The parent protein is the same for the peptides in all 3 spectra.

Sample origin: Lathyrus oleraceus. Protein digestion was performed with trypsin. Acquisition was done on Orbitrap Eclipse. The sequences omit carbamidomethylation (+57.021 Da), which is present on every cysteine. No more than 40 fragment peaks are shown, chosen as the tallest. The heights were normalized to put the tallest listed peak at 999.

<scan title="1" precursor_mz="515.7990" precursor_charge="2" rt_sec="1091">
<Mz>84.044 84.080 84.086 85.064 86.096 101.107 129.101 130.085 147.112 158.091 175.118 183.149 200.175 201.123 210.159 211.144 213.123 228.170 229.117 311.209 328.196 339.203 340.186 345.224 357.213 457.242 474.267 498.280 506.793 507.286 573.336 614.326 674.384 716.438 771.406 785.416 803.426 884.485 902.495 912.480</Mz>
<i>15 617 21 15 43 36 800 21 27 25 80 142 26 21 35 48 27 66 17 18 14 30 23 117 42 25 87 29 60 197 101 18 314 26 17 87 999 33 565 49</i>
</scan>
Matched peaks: {"imm E-18": 84.04, "imm K-17": 84.08, "imm L/I": 86.10, "a(1)": 101.11, "y(1)-17": 158.09, "y(1)": 175.12, "a(2)": 200.18, "int(TV)": 201.12, "b(2)-18": 210.16, "b(2)-17": 211.14, "b(2)": 228.17, "int(VE)": 229.12, "y(3)-17": 328.20, "b(3)-18": 339.20, "b(3)-17": 340.19, "y(3)": 345.22, "b(3)": 357.21, "y(4)-17": 457.24, "y(4)": 474.27, "precursor-18^2": 506.79, "precursor-17^2": 507.29, "y(5)": 573.34, "y(6)": 674.38, "y(7)-18": 785.42, "y(7)": 803.43, "y(8)-18": 884.49, "y(8)": 902.50}
Proposed sequence: KVETVEGLR - firm, 99%

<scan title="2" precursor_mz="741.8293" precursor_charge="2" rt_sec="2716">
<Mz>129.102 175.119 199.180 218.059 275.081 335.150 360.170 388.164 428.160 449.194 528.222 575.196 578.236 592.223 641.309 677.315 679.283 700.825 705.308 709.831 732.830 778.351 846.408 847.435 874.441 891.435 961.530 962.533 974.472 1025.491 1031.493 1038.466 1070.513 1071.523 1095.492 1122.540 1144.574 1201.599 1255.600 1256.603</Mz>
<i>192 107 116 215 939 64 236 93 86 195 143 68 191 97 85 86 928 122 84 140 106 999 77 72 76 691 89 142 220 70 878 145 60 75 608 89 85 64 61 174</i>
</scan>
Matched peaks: {"y(1)": 175.12, "b(2)": 218.06, "b(3)": 275.08, "y(2)": 335.15, "a(4)": 360.17, "b(4)": 388.16, "y(3)": 449.19, "b(6)-64": 528.22, "y(4)": 578.24, "b(6)": 592.22, "b(7)-64": 641.31, "a(7)": 677.32, "y(5)": 679.28, "b(7)": 705.31, "precursor-64^2": 709.83, "precursor-18^2": 732.83, "y(6)": 778.35, "y(7)": 891.44, "y(8)-64": 974.47, "y(9)-64": 1031.49, "y(8)": 1038.47, "y(9)": 1095.49, "y(10)-64": 1144.57, "y(11)-64": 1201.60}
Proposed sequence: CGGLGM[+15.9949]IVTENCR - firm, 99%

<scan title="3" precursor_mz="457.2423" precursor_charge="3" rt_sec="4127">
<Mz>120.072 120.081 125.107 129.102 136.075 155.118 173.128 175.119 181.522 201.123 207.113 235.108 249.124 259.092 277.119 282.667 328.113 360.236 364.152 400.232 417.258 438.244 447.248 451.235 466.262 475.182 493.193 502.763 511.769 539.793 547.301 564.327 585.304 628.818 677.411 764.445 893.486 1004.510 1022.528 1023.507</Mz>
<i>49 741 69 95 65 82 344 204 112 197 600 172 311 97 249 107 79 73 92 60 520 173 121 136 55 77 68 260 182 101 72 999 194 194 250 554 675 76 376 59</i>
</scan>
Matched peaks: {"imm F": 120.08, "a(2)": 173.13, "y(1)": 175.12, "b(2)": 201.12, "int(SF-28)": 207.11, "int(SF)": 235.11, "int(FE-28)": 249.12, "int(EE)": 259.09, "int(FE)": 277.12, "y(5)^2": 282.67, "y(3)": 360.24, "int(SFE)": 364.15, "y(4)-17": 400.23, "y(4)": 417.26, "y(8)-18^2": 438.24, "y(8)^2": 447.25, "precursor-18^3": 451.24, "int(SFEE)": 493.19, "y(9)-18^2": 502.76, "y(9)^2": 511.77, "y(5)-17": 547.30, "y(5)": 564.33, "y(10)^2": 585.30, "y(11)^2": 628.82, "y(6)": 677.41, "y(7)": 764.45, "y(8)": 893.49, "y(9)-18": 1004.51, "y(9)": 1022.53}
Proposed sequence: LSFEESIFGGKR - firm, 99%

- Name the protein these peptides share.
  Uncharacterized protein (KIW84_010786, A0A9D4YN09, Pisum sativum).

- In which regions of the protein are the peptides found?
  LSFEESIFGGKR (198-209), CGGLGMIVTENCR (265-277), KVETVEGLR (360-368).

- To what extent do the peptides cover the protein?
  The coverage comes to 34 of 531 residues, or 6%.